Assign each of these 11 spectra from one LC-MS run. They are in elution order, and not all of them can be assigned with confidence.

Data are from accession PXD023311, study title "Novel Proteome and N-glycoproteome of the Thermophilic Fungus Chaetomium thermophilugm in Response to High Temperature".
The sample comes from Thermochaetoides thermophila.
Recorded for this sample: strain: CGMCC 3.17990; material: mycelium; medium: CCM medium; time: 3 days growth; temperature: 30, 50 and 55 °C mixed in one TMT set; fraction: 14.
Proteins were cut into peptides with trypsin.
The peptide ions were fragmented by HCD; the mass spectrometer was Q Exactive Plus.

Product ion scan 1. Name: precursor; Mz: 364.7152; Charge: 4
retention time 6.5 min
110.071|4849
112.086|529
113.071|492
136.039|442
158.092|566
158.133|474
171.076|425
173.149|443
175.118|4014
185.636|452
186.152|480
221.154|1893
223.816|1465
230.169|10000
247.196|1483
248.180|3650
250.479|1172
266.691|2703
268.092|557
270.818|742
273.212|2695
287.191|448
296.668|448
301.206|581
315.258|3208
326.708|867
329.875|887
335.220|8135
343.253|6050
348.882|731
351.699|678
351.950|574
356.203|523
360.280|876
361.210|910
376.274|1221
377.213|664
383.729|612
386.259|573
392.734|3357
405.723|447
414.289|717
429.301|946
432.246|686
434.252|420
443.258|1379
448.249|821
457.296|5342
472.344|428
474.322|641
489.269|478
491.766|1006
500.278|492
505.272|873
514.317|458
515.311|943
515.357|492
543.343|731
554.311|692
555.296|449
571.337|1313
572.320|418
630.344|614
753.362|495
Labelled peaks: y1 +R at 175.118; y2++ +K(tmt) at 266.691; y3++ +H at 335.220; y3+++ at 223.816; y4++ +D at 392.734; y5++ +T at 443.258; y6++ +N at 500.278; b1 +(tmt)-L at 343.253; b2 +N at 457.296; b3 +N at 571.337; y1-NH3 at 158.092; y3-NH3++ at 326.708; y4-H2O++ at 383.729; y5-H2O++ at 434.252; y6-NH3++ at 491.766; b3-NH3 at 554.311; a1 at 315.258; a2 at 429.301; a3 at 543.343; immonium H at 110.071; immonium R-NH3 at 112.086; whole tag at 230.169
Putative IDs:
#1 (tmt)-LNNTDHK(tmt)R 98%
Share of listed intensity explained: 64%; Bond coverage: 7 of 7; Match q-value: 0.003

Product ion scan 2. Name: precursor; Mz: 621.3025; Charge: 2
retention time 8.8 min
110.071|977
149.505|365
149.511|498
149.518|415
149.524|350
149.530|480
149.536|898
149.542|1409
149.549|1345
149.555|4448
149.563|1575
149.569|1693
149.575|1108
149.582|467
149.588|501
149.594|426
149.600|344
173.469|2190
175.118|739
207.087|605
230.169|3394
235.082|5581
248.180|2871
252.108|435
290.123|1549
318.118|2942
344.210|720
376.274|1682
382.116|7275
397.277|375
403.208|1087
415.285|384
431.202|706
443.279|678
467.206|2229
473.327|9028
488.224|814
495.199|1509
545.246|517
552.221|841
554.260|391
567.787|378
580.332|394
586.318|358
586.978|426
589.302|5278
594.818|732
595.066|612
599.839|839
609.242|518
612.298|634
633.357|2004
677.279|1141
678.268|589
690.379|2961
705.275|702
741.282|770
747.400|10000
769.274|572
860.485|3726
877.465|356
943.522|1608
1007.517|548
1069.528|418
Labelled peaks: none made
Putative IDs: no peptide assigned

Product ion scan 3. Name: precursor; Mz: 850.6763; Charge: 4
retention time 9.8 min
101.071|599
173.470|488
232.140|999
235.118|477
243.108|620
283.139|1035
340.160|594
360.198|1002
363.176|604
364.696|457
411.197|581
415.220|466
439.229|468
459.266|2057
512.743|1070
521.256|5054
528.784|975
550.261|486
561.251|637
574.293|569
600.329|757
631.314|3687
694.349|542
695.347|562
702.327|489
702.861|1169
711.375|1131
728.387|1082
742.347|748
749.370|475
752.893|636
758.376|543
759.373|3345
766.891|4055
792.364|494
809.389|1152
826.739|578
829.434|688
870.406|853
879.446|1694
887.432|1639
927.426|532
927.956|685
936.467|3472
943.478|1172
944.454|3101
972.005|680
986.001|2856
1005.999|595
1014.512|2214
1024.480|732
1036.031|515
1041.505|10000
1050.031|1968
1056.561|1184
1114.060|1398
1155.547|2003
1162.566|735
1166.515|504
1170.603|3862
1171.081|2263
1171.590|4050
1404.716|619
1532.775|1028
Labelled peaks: none made
Putative IDs: no peptide assigned

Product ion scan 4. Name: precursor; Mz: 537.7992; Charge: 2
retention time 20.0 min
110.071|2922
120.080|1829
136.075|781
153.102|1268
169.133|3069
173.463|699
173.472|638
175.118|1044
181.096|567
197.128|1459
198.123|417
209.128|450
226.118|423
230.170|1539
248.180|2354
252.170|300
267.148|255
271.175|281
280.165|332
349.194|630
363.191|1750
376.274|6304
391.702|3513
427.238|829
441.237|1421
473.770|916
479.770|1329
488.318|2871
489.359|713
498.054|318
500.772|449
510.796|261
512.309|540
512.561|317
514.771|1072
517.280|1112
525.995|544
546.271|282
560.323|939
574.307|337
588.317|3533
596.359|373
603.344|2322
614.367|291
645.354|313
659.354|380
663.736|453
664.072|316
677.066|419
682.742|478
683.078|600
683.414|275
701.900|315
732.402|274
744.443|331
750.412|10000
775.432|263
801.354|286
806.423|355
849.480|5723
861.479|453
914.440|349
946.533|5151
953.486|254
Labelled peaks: none made
Putative IDs: unassigned

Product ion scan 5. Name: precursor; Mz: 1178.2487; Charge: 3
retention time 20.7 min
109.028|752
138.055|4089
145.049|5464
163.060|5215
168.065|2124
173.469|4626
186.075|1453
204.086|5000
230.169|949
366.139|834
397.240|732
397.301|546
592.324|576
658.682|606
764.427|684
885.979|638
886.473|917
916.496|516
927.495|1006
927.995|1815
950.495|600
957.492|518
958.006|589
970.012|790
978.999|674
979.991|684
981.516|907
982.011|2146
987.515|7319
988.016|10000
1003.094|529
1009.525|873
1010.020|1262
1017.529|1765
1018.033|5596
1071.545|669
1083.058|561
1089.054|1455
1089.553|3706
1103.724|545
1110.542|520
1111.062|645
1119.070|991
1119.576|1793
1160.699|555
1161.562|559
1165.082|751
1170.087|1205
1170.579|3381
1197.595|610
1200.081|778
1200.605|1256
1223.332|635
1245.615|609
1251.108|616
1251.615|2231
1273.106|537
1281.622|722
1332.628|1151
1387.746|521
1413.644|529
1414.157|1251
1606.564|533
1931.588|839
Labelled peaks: none made
Putative IDs: unidentified

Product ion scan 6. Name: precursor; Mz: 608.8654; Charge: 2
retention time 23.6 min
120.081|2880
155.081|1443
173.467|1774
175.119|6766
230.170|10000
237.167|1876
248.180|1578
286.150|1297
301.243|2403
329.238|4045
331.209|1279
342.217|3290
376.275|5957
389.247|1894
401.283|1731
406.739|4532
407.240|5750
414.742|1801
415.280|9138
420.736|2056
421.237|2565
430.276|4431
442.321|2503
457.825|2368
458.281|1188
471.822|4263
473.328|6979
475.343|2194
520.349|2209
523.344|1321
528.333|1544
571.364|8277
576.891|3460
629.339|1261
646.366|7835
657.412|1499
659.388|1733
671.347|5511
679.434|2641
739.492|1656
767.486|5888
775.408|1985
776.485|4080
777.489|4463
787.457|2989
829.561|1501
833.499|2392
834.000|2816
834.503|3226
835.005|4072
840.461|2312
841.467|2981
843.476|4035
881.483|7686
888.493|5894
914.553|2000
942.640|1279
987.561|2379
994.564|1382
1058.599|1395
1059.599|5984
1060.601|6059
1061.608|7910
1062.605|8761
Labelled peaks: y1 +R at 175.119; y5 at 646.366; y6 +E at 775.408; y7 +L at 888.493; b1 +(tmt)-V at 329.238; b2 +L at 442.321; b3 +E at 571.364; b5 +PV at 767.486; b6 +F at 914.553; y2-NH3 at 286.150; y5-NH3 at 629.339; a1 at 301.243; a5 at 739.492; immonium F at 120.081; whole tag at 230.170
Putative IDs:
#1 (tmt)-VLEPVFQR 90%
Share of listed intensity explained: 28%; Bond coverage: 6 of 7; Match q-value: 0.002

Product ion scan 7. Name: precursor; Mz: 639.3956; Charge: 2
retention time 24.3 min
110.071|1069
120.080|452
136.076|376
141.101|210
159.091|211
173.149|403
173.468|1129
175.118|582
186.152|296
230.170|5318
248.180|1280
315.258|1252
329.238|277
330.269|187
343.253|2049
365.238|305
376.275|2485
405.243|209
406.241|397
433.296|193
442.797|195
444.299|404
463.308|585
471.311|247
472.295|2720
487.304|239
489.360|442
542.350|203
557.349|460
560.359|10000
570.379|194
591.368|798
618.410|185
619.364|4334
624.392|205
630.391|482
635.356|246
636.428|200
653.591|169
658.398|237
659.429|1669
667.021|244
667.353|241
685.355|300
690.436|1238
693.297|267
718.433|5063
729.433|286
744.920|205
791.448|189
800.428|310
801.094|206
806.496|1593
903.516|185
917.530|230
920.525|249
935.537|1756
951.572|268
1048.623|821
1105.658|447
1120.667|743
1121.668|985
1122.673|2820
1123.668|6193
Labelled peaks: y1 +K(tmt) at 376.275; y2 +S at 463.308; y3 +P at 560.359; y4 +V at 659.429; y5 +F at 806.496; y6 +E at 935.537; b1 +(tmt)-L at 343.253; b2 +E at 472.295; b3 +F at 619.364; b4 +V at 718.433; y3-H2O at 542.350; y6-H2O at 917.530; a1 at 315.258; a2 at 444.299; a3 at 591.368; a4 at 690.436; precursor-H2O++ at 630.391; immonium F at 120.080; whole tag at 230.170
Putative IDs:
#1 (tmt)-LEFVPSK(tmt) 95%
Share of listed intensity explained: 63%; Bond coverage: 6 of 6; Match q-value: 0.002

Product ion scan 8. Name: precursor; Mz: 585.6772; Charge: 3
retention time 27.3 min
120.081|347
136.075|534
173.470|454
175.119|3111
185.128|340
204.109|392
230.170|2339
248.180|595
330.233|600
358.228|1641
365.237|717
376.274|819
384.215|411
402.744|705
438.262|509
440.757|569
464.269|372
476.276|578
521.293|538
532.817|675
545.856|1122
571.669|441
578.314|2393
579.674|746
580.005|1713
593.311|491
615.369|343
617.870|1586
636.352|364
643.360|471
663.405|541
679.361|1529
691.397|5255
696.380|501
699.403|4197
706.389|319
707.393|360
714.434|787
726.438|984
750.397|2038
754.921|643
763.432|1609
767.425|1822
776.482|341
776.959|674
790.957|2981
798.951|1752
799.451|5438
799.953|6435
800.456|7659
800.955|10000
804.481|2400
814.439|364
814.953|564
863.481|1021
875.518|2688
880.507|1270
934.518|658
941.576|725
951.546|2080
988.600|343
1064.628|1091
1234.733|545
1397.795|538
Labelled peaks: none made
Putative IDs: none found

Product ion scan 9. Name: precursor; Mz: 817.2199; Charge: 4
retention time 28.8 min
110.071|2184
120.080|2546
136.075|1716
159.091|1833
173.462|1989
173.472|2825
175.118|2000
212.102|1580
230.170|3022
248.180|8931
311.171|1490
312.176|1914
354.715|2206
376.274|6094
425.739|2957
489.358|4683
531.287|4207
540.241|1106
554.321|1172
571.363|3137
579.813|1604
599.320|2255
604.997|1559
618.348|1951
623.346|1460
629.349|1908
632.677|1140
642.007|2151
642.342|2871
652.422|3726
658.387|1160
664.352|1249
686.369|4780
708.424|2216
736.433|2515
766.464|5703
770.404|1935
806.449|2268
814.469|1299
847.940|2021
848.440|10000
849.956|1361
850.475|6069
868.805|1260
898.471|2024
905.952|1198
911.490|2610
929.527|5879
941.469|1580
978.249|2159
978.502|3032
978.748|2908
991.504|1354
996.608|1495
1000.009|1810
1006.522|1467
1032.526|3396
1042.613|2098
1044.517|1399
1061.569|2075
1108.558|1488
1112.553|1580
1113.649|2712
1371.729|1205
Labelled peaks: none made
Putative IDs: no peptide assigned

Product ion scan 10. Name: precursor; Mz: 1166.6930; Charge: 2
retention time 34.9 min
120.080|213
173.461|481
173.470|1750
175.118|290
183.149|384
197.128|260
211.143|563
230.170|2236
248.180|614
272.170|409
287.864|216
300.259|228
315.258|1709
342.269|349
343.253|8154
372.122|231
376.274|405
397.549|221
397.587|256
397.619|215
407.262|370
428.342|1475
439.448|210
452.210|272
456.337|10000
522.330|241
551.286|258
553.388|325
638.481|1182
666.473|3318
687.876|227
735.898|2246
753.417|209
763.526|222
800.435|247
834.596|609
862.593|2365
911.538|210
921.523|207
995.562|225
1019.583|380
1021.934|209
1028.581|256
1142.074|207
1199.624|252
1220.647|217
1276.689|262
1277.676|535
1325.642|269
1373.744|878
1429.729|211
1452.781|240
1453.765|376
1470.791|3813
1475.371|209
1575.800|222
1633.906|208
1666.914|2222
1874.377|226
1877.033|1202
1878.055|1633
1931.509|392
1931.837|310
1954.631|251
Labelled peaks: none made
Putative IDs: no confident match

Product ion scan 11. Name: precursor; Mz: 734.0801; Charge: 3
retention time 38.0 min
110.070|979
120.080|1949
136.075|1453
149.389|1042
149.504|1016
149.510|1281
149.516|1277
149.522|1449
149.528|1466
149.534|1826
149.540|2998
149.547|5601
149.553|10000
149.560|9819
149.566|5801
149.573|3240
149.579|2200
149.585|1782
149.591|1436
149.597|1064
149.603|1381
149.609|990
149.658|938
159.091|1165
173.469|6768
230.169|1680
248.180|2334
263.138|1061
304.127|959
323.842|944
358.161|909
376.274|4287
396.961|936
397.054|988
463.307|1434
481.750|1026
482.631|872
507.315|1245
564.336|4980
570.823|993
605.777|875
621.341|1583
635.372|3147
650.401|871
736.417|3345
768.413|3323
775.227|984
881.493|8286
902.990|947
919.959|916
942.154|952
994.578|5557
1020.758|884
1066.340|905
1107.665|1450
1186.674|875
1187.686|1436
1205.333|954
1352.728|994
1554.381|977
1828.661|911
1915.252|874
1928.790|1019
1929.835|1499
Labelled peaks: y1 +K(tmt) at 376.274; y2 +M at 507.315; y3 +G at 564.336; y4 +A at 635.372; y5 +T at 736.417; b3 +(tmt)-VEY at 621.341; b4 +F at 768.413; b5 +L at 881.493; b6 +L at 994.578; b7 +L at 1107.665; int(LED) at 358.161; immonium F at 120.080; immonium Y at 136.075; whole tag at 230.169
Putative IDs:
#1 (tmt)-VEYFLLLEDLTAGMK(tmt) 99%
Share of listed intensity explained: 31%; Bond coverage: 10 of 14; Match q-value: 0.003